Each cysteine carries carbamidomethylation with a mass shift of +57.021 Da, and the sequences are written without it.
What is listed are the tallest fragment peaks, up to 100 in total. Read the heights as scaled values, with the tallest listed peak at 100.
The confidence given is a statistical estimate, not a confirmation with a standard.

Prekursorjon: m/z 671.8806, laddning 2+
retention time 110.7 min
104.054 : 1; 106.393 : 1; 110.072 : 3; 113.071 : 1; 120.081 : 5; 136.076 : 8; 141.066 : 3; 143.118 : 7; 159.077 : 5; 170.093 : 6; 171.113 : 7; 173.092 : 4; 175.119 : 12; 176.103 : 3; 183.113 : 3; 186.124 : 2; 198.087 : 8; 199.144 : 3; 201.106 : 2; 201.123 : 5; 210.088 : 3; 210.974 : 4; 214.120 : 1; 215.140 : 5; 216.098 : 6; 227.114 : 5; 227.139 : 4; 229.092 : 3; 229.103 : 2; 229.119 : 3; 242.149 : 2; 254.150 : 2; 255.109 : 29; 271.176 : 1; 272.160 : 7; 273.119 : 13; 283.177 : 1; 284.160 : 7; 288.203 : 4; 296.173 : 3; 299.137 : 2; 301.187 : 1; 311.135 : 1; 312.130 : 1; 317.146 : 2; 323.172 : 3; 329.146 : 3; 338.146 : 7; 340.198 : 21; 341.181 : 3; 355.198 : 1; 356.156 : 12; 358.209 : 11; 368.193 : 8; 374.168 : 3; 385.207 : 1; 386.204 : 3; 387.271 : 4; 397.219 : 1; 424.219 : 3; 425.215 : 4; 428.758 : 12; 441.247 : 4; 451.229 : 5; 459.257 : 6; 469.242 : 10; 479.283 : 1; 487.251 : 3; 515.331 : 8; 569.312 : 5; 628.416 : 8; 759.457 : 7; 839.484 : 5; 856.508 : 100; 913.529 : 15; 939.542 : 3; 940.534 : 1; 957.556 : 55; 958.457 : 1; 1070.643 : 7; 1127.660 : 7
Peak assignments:
104.05 imm(M)
141.07 GT-18 internal
143.12 GI-28 internal
159.08 GT internal
171.11 GI internal
175.12 y1
198.09 b3-18
201.11 PM-28 internal
215.14 IT internal
216.10 b3
229.10 PM internal
242.15 LQ internal
254.15 TGI-18 internal
255.11 b4-18
271.18 y2-17
272.16 TGI internal
273.12 b4
288.20 y2
358.21 a5
368.19 b5-18
386.20 b5
387.27 y3
428.76 y7^2+
459.26 a6
469.24 b6-18
479.28 y8^2+
487.25 b6
515.33 y4
569.31 PMLQV internal
628.42 y5
759.46 y6
839.48 y7-17
856.51 y7
939.54 y8-18
940.53 y8-17
957.56 y8
1070.64 y9
1127.66 y10
Possible identities:
* GGTGITPMLQVIR (near certain, 99%)
Mods: none | Monoisotopic mass: 1341.7439 Da | Mass error: +2.1 ppm | Backbone bonds with an ion: 10 of 12 | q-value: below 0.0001 | Specificity: one end was not made by the enzyme | Residues the ladder does not order: G1-T3

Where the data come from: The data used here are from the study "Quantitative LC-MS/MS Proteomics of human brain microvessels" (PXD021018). The analysed material came from Homo sapiens. Conditions of this sample: material: brain microvessels; extract: tryptic peptides (FASP). Enzyme used for proteolysis: trypsin. Fragmentation by HCD; spectra measured on Q Exactive HF.